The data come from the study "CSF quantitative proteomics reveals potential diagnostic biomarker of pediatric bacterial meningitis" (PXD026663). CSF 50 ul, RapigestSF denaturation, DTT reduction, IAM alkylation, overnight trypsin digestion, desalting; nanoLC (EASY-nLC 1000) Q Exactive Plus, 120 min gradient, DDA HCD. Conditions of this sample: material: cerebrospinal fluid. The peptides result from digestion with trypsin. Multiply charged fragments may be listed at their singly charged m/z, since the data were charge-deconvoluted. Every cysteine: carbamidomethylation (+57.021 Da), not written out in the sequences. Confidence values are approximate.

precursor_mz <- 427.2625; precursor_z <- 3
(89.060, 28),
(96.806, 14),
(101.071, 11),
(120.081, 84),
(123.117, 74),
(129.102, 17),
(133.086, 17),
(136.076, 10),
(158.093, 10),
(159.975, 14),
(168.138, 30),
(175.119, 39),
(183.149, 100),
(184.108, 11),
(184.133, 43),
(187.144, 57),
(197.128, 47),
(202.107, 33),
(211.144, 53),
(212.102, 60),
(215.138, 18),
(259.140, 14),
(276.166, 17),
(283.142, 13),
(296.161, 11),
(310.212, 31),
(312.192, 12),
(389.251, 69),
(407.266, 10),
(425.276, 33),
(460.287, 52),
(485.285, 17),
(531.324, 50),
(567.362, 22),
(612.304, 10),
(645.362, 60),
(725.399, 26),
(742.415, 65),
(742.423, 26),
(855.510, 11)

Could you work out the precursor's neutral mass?
That works out to 1278.766 Da: (m/z − 1.00728) × 3.

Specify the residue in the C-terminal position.
The residue is arginine (R).

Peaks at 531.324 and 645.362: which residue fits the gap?
The gap comes to 114.038. The residue that fits is asparagine (N), residue mass 114.043.

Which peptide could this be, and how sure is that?
ITIPLPNAALTR 99%

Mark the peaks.
175.12 [y1+ +R], 276.17 [y2+ +T], 389.25 [y3+ +L], 460.29 [y4+ +A], 531.32 [y5+ +A], 645.36 [y6+ +N], 742.42 [y7+ +P], 855.51 [y8+ +L], 215.14 [b2+ +IT], 425.28 [b4+ +IP], 158.09 [y1-NH3+], 259.14 [y2-NH3+], 725.40 [y7-NH3+], 197.13 [b2-H2O+], 310.21 [b3-H2O+], 407.27 [b4-H2O+], 187.14 [a2+], 183.15 [internal IP-CO], 184.11 [internal PN-CO], 211.14 [internal IP], 212.10 [internal PN], 283.14 [internal PNA], 312.19 [internal TIP]

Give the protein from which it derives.
Reelin (RELN, P78509), residues 635 to 646.

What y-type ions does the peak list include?
y1, y2, y3, y4, y5, y6, y7 and y8.